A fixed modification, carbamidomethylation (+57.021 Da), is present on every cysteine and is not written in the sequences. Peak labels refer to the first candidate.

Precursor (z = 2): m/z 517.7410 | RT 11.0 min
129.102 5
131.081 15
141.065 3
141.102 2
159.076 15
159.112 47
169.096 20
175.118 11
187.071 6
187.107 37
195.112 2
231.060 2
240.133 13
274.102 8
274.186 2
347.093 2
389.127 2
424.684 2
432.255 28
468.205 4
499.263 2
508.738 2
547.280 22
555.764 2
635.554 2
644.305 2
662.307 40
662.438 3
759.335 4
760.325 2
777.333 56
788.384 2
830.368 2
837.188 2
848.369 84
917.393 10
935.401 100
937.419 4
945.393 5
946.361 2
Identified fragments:
175.118	y1 +R
274.186	y2 +V
432.255	y4 +GT
547.280	y5 +D
662.307	y6 +D
777.333	y7 +D
848.369	y8 +A
424.684	y8^2+
935.401	y9 +S
468.205	y9^2+
187.107	b2 +VS
917.393	y9-H2O
169.096	b2-H2O
240.133	b3-H2O
159.112	a2
508.738	p-H2O^2+
131.081	int. SA-CO
141.065	int. SA-H2O
159.076	int. SA
187.071	int. AD
231.060	int. DD
274.102	int. SAD
389.127	int. SADD
Peptide call: VSADDDGTVR
P(correct): 0.99
Alternative assignments: -
Share of listed intensity explained: 92% | Bonds covered: 8 of 9

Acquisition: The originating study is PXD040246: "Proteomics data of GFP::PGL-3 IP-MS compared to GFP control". Organism: Caenorhabditis elegans. Sample details: material: embryos; treatment: heat stress (26 °C); extract: GFP-Trap immunoprecipitation. The proteins were cleaved with trypsin. The spectra come from Orbitrap Exploris 480, and fragmentation was by HCD.